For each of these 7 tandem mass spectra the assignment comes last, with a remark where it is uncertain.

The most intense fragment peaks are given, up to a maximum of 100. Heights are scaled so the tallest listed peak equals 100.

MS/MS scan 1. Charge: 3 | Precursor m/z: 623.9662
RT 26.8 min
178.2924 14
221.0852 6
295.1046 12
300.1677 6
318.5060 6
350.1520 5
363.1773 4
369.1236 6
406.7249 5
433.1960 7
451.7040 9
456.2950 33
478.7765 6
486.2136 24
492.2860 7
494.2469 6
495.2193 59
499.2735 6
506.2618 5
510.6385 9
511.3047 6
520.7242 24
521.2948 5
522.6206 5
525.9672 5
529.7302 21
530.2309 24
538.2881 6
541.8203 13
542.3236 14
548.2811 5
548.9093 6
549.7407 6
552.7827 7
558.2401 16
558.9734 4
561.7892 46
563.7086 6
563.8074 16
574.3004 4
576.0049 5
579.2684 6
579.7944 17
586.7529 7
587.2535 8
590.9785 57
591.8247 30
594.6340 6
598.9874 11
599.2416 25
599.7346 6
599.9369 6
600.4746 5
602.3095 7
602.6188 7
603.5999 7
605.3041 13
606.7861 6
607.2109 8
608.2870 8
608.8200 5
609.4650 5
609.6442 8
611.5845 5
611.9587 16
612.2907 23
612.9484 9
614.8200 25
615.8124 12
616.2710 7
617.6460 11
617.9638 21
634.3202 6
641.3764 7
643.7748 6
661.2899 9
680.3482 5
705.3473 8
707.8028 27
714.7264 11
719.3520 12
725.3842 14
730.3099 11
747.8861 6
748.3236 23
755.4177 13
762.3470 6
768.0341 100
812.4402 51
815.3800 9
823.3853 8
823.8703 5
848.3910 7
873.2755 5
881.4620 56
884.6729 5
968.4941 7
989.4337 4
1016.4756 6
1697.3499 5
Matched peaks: 456.2950 [y4] | 641.3764 [y6] | 755.4177 [y8] | 812.4402 [y9] | 406.7249 [y9²⁺] | 881.4620 [y10] | 968.4941 [y11] | 561.7892 [y13²⁺] | 605.3041 [y14²⁺] | 719.3520 [y16²⁺] | 433.1960 [b4] | 661.2899 [b6] | 748.3236 [b7] | 451.7040 [b9²⁺] | 989.4337 [b10] | 495.2193 [b10²⁺] | 529.7302 [b11²⁺] | 558.2401 [b12²⁺] | 586.7529 [b13²⁺] | 643.7748 [b15²⁺] | 707.8028 [b16²⁺] | 848.3910 [b19²⁺] | 552.7827 [y13-H2O²⁺] | 730.3099 [b7-H2O] | 486.2136 [b10-H2O²⁺] | 520.7242 [b11-H2O²⁺] | 617.9638 [precursor-H2O³⁺] | 530.2309 [b11²⁺ M+1] | 587.2535 [b13²⁺ M+1]
Peptide candidates:
* SHHAPMSPGSS(-h2o)GGGGQPLAR: 85%
Chemical formula: C77H120N28O25S
Protein match: AT-rich interactive domain-containing protein 1A (Arid1a, A2BH40)

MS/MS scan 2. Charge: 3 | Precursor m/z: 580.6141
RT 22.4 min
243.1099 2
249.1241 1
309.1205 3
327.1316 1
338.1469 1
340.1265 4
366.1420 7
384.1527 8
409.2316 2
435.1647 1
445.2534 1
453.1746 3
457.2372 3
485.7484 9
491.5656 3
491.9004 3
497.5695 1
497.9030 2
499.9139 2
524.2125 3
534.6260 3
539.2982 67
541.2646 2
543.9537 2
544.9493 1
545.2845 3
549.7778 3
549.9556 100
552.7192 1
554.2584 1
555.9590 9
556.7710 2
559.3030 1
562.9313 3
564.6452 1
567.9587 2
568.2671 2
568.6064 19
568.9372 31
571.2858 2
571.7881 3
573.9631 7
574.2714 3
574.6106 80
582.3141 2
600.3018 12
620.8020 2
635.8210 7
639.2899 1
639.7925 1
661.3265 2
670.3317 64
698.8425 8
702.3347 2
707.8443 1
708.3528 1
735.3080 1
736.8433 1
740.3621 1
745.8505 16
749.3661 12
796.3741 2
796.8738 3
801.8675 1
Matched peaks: 445.2534 [y4] | 582.3141 [y5] | 457.2372 [y8²⁺] | 485.7484 [y9²⁺] | 549.7778 [y10²⁺] | 600.3018 [y11²⁺] | 635.8210 [y12²⁺] | 670.3317 [y13²⁺] | 698.8425 [y14²⁺] | 749.3661 [y15²⁺] | 499.9139 [y15³⁺] | 243.1099 [b2] | 541.2646 [y10-NH3²⁺] | 661.3265 [y13-H2O²⁺] | 740.3621 [y15-H2O²⁺] | 327.1316 [b3-NH3] | 384.1527 [b4-NH3] | 453.1746 [b5-NH3] | 524.2125 [b6-NH3] | 639.2899 [b13-H2O²⁺] | 574.6106 [precursor-H2O³⁺] | 639.7925 [b13-H2O²⁺ M+1]
Peptide candidates:
* QNTGS(-h2o)ATQGPAYHGVNR: 90%
Chemical formula: C72H110N26O25
Protein match: AT-rich interactive domain-containing protein 1A (Arid1a, A2BH40)

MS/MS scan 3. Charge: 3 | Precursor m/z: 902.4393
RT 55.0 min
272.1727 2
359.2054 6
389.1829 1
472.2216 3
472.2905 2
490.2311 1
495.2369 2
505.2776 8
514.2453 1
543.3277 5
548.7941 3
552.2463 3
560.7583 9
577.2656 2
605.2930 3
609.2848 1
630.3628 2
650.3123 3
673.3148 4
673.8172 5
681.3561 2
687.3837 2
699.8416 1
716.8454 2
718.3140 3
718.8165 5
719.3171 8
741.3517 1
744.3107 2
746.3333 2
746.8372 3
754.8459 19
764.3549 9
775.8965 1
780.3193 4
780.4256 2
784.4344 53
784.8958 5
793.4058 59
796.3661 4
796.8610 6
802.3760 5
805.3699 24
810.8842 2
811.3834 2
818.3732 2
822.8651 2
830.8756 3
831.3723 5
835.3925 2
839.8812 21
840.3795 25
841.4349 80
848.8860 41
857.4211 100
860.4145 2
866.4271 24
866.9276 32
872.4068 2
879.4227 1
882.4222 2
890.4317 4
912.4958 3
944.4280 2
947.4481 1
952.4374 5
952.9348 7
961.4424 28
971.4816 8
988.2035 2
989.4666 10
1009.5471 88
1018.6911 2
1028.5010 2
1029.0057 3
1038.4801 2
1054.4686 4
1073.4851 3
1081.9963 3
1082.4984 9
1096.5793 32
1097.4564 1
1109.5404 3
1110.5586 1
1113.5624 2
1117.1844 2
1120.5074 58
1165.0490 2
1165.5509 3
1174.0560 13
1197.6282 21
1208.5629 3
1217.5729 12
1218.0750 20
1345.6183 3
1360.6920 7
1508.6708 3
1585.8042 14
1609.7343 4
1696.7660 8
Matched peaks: 272.1727 [y2] | 359.2054 [y3] | 472.2905 [y4] | 543.3277 [y5] | 630.3628 [y6] | 687.3837 [y7] | 784.4344 [y8] | 912.4958 [y9] | 1009.5471 [y10] | 505.2776 [y10²⁺] | 1096.5793 [y11] | 548.7941 [y11²⁺] | 1197.6282 [y12] | 1360.6920 [y13] | 1585.8042 [y15] | 793.4058 [y15²⁺] | 971.4816 [y18²⁺] | 1028.5010 [y19²⁺] | 1113.5624 [y20²⁺] | 650.3123 [b5] | 764.3549 [b6] | 989.4666 [b8] | 495.2369 [b8²⁺] | 1120.5074 [b9] | 560.7583 [b9²⁺] | 609.2848 [b10²⁺] | 1345.6183 [b11] | 673.3148 [b11²⁺] | 754.8459 [b12²⁺] | 1609.7343 [b13] | 805.3699 [b13²⁺] | 1696.7660 [b14] | 848.8860 [b14²⁺] | 961.4424 [b16²⁺] | 1038.4801 [b18²⁺] | 1081.9963 [b19²⁺] | 1174.0560 [b21²⁺] | 784.8958 [y15-NH3²⁺] | 552.2463 [b9-NH3²⁺] | 796.3661 [b13-H2O²⁺] | 796.8610 [b13-NH3²⁺] | 839.8812 [b14-H2O²⁺] | 840.3795 [b14-NH3²⁺] | 952.4374 [b16-H2O²⁺] | 952.9348 [b16-NH3²⁺] | 1073.4851 [b19-NH3²⁺] | 1165.0490 [b21-H2O²⁺] | 1165.5509 [b21-NH3²⁺] | 1208.5629 [b22-H2O²⁺] | 389.1829 [int. PQY] | 490.2311 [int. PQYT] | 577.2656 [int. PQYTS] | 673.8172 [b11²⁺ M+1] | 1029.0057 [y19²⁺ M+1] | 1082.4984 [b19²⁺ M+1]
Peptide candidates:
* GYMQR(me)NPQMPQYTSPQPGSALSPR: 90%
Chemical formula: C116H181N35O36S2
Protein match: AT-rich interactive domain-containing protein 1A (Arid1a, A2BH40)

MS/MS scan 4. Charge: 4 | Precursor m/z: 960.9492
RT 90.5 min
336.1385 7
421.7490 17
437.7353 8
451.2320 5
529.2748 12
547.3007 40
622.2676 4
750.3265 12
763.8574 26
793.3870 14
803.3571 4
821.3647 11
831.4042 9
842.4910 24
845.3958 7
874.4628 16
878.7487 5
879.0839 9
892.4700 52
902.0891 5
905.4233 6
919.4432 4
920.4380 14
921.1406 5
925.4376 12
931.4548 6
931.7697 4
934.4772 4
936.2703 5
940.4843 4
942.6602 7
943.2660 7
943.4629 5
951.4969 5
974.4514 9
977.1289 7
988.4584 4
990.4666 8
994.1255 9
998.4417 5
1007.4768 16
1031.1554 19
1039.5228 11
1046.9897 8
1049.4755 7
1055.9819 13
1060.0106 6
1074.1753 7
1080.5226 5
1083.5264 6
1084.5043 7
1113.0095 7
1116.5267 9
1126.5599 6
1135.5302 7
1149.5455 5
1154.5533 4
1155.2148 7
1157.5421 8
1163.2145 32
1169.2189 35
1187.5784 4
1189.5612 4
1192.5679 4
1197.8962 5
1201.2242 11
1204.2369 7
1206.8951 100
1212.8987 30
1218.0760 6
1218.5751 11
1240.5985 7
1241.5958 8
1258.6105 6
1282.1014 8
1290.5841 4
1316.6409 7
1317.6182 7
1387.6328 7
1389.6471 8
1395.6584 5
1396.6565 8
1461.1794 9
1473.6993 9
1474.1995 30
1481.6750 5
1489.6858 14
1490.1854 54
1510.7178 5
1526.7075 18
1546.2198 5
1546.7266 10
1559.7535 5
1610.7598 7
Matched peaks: 336.1385 [y2] | 622.2676 [y5] | 750.3265 [y6] | 821.3647 [y7] | 920.4380 [y8] | 1049.4755 [y9] | 529.2748 [b5] | 1395.6584 [b14] | 1526.7075 [b15] | 763.8574 [b15²⁺] | 990.4666 [b19²⁺] | 1055.9819 [b20²⁺] | 1113.0095 [b22²⁺] | 1218.0760 [b24²⁺] | 1282.1014 [b25²⁺] | 1317.6182 [b26²⁺] | 1396.6565 [b28²⁺] | 1461.1794 [b29²⁺] | 1510.7178 [b30²⁺] | 1546.2198 [b31²⁺] | 803.3571 [y7-H2O] | 1218.5751 [b24²⁺ M+1] | 1546.7266 [b31²⁺ M+1]
Peptide candidates:
* DRVSAPPGSSAQQNMPPQMMGGPIQASAEVAQQGTMW: 90%
Chemical formula: C160H254N48O54S4
Protein match: AT-rich interactive domain-containing protein 1A (Arid1a, A2BH40)

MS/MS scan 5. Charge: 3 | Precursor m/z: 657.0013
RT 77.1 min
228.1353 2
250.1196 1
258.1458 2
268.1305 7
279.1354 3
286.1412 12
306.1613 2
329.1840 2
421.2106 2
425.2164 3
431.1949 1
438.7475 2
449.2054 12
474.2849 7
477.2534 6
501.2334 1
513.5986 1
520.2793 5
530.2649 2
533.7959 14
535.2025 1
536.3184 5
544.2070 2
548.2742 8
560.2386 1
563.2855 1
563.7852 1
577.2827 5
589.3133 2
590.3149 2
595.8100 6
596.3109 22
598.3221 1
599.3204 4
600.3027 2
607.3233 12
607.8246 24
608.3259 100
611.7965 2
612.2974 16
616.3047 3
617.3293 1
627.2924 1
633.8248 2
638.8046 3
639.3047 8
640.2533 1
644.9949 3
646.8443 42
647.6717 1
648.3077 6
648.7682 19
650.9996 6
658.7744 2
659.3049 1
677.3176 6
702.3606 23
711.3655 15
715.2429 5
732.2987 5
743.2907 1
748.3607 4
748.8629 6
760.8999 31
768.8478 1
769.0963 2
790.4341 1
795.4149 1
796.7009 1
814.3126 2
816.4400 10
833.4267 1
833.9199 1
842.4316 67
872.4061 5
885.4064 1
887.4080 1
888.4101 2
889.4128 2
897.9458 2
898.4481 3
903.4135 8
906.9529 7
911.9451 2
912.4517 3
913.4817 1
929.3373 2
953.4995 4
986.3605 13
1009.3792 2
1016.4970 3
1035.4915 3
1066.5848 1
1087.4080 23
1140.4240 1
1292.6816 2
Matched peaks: 474.2849 [y3] | 589.3133 [y4] | 816.4400 [y6] | 953.4995 [y7] | 477.2534 [y7²⁺] | 1066.5848 [y8] | 533.7959 [y8²⁺] | 598.3221 [y9²⁺] | 1292.6816 [y10] | 646.8443 [y10²⁺] | 711.3655 [y11²⁺] | 760.8999 [y12²⁺] | 842.4316 [y13²⁺] | 906.9529 [y14²⁺] | 286.1412 [b2] | 449.2054 [b3] | 548.2742 [b4] | 677.3176 [b5] | 903.4135 [b7] | 1016.4970 [b8] | 577.2827 [b9²⁺] | 633.8248 [b10²⁺] | 748.3607 [b12²⁺] | 897.9458 [b14²⁺] | 702.3606 [y11-H2O²⁺] | 833.4267 [y13-H2O²⁺] | 833.9199 [y13-NH3²⁺] | 898.4481 [y14-NH3²⁺] | 268.1305 [b2-H2O] | 431.1949 [b3-H2O] | 530.2649 [b4-H2O] | 659.3049 [b5-H2O] | 885.4064 [b7-H2O] | 258.1458 [a2] | 421.2106 [a3] | 520.2793 [a4] | 650.9996 [precursor-H2O³⁺] | 228.1353 [int. IN] | 748.8629 [b12²⁺ M+1]
Peptide candidates:
* K(fo)EYVEPELHINDLWR: 60%
* (fo)-KEYVEPELHINDLWR: 30%
Protein match: Transcription elongation factor SPT6 (Supt6h, Q62383)

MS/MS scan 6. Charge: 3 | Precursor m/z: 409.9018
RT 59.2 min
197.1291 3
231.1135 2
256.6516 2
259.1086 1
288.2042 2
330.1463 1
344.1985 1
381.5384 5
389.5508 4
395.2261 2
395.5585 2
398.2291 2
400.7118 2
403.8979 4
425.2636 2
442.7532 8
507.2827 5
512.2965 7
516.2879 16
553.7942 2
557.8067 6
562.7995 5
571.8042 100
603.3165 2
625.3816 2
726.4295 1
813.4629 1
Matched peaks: 288.2042 [y2] | 425.2636 [y3] | 512.2965 [y4] | 256.6516 [y4²⁺] | 625.3816 [y5] | 726.4295 [y6] | 813.4629 [y7] | 442.7532 [y8²⁺] | 516.2879 [y9²⁺] | 557.8067 [y10²⁺] | 197.1291 [b2] | 344.1985 [b3] | 603.3165 [b6] | 398.2291 [y7-H2O²⁺] | 507.2827 [y9-H2O²⁺] | 403.8979 [precursor-H2O³⁺]
Peptide candidates:
* LT(-h2o)FASTLSHLR: 85%
Chemical formula: C56H90N16O15
Protein match: DNA-directed RNA polymerase II subunit RPB2 (Polr2b, Q8CFI7)

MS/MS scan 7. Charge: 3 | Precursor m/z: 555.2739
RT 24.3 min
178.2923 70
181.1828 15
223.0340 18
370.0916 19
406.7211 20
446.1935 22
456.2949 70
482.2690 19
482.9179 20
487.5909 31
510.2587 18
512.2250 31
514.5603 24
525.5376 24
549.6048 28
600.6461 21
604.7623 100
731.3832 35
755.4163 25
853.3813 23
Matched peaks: 456.2949 [y4] | 755.4163 [y8] | 406.7211 [y9²⁺] | 512.2250 [b12²⁺] | 604.7623 [b14²⁺] | 446.1935 [b10-H2O²⁺] | 549.6048 [precursor-NH3³⁺]
Peptide candidates:
* HAPMSPGSSGGGGQPLAR: 60%

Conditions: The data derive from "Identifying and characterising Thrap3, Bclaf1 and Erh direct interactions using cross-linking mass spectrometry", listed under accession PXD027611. The sample was taken from Mus musculus. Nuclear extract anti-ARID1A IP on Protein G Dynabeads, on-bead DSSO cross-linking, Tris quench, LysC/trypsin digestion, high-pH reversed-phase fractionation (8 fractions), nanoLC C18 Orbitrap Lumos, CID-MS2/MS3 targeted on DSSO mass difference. The sample: strain: mouse embryonic stem cells; material: nuclear extract; treatment: DSSO cross-linking; extract: anti-ARID1A immunoprecipitation, high-pH reversed-phase fractionated. The proteins had been digested by trypsin. Instrument: Orbitrap Fusion Lumos (fragmentation by CID).